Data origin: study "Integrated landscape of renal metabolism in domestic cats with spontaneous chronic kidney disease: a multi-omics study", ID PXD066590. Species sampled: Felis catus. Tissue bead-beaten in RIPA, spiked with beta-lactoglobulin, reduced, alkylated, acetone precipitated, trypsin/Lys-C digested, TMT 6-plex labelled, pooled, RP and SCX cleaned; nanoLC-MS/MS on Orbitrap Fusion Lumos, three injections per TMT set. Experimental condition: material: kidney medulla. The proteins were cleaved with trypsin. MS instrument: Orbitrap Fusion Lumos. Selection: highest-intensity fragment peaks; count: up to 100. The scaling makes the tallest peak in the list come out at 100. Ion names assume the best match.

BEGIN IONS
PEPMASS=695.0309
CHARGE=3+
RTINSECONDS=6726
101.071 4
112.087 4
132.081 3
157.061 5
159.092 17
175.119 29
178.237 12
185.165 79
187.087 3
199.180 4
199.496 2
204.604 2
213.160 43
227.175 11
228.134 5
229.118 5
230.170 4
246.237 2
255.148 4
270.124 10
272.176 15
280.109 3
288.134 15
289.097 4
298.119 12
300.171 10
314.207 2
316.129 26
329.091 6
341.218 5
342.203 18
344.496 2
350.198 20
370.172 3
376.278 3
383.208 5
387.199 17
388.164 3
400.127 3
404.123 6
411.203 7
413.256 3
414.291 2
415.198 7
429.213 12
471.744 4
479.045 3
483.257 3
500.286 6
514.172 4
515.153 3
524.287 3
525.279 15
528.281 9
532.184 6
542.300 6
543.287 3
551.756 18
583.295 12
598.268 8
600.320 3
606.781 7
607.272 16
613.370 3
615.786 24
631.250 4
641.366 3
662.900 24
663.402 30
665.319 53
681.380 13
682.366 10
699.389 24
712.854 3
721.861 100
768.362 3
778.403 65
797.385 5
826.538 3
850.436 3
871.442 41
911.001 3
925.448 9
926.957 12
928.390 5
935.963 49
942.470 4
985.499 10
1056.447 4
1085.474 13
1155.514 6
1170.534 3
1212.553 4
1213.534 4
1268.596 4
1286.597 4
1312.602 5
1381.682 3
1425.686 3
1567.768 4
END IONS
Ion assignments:
y1 +R 175.119
y3 +PD 387.199
y5 +GR 600.320
y6 +V 699.389
y6^2 350.198
y9 +GAD 942.470
y9^2 471.744
y10^2 +C[Carbamidomethyl] 551.756
y11^2 +Q 615.786
y12^2 +V 665.319
y13^2 +I 721.861
y14^2 +I 778.403
y15^2 +W 871.442
y16^2 +E 935.963
y17^2 +V 985.499
b2 +LV 213.160
b3 +E 342.203
b4 +W 528.281
b5 +I 641.366
y3-17 370.172
y5-17 583.295
y6-18 681.380
y6-17 682.366
y7-17 797.385
y9-17 925.448
y10-17 1085.474
y11-18 1212.553
y11-17 1213.534
y11-18^2 606.781
y11-17^2 607.272
y12-17 1312.602
y13-17 1425.686
y13-18^2 712.854
y16-18^2 926.957
a2 185.165
a3 314.207
a4 500.286
a5 613.370
internal II-28 199.180
internal II 227.175
internal VQ 228.134
internal VE 229.118
internal WI-28 272.176
internal EW-28 288.134
internal QC[Carbamidomethyl] 289.097
internal EW-18 298.119
internal WI 300.171
internal EW 316.129
internal IVQ 341.218
internal VQC[Carbamidomethyl] 388.164
internal C[Carbamidomethyl]GAD 404.123
internal EWI-18 411.203
internal WII 413.256
internal VEW 415.198
internal EWI 429.213
internal EWII 542.300
immonium Q 101.071
immonium R-17 112.087
immonium W 159.092
Possible sequences:
1. LVEWIIVQC[Carbamidomethyl]GADVGRPDR | almost certain
Intensity explained: 80%
Taxon: Felis catus
Neutral mass: 2082.071 Da
Residues whose order the peaks leave open: G10-D12, G14-R15, P16-D17